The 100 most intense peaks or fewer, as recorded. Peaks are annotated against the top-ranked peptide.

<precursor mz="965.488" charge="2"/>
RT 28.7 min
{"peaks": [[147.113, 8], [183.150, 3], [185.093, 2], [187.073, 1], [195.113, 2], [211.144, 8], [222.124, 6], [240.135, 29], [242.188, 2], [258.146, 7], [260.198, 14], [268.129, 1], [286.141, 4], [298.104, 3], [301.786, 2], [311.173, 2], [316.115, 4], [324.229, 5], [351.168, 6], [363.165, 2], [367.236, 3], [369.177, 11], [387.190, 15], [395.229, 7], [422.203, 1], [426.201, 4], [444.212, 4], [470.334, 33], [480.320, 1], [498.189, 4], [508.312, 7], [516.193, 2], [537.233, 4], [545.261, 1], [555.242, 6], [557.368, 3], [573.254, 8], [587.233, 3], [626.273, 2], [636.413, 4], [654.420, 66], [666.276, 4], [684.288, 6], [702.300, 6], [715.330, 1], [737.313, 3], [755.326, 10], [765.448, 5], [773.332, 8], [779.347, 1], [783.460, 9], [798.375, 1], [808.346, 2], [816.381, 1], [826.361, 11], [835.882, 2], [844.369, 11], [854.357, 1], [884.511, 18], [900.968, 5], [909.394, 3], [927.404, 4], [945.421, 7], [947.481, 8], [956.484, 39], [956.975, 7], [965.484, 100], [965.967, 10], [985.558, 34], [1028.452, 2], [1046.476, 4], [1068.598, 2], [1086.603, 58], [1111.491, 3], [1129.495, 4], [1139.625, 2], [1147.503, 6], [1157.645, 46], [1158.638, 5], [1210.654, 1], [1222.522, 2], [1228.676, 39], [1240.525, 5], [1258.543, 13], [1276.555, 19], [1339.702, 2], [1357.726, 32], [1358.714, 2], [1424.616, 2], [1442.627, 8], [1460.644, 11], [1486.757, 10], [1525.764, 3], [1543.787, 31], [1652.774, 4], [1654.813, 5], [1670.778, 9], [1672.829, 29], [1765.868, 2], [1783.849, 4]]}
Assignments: 147.113 y1, 260.198 y2, 470.334 y4, 557.368 y5, 654.420 y6, 783.460 y7, 884.511 y8, 985.558 y9, 1086.603 y10, 1157.645 y11, 1228.676 y12, 1357.726 y13, 1486.757 y14, 1543.787 y15, 1672.829 y16, 900.968 y17++, 258.146 b2, 387.190 b3, 444.212 b4, 573.254 b5, 702.300 b6, 773.332 b7, 844.369 b8, 945.421 b9, 1046.476 b10, 1147.503 b11, 1276.555 b12, 1460.644 b14, 779.347 b15++, 1670.778 b16, 1783.849 b17, 242.188 y2-H2O, 636.413 y6-H2O, 765.448 y7-H2O, 1068.598 y10-H2O, 1139.625 y11-H2O, 1339.702 y13-H2O, 1525.764 y15-H2O, 1654.813 y16-H2O, 240.135 b2-H2O, 369.177 b3-H2O, 426.201 b4-H2O, 555.242 b5-H2O, 684.288 b6-H2O, 755.326 b7-H2O, 826.361 b8-H2O, 927.404 b9-H2O, 1028.452 b10-H2O, 1129.495 b11-H2O, 1258.543 b12-H2O, 1442.627 b14-H2O, 1652.774 b16-H2O, 1765.868 b17-H2O, 545.261 a5, 956.484 p-H2O++, 965.484 p++, 183.150 internal-PL-CO, 185.093 internal-PS, 187.073 internal-EG, 211.144 internal-PL, 298.104 internal-EGE-H2O, 316.115 internal-EGE, 324.229 internal-PLI, 395.229 internal-PSPL, 508.312 internal-PSPLI
Peptide: EKEGEEAATTTEPSPLIK
Estimated confidence: 0.99
Explained intensity: 89% | Cleavages seen: 17 of 17 | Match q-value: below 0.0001 | Protein: Tetratricopeptide SHNi-TPR domain-containing protein (SMACR_07816, A0A8S8ZRA2) | Stretches of unproven order: none

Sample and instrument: Taxonomy: Sordaria macrospora. The digest was prepared with trypsin.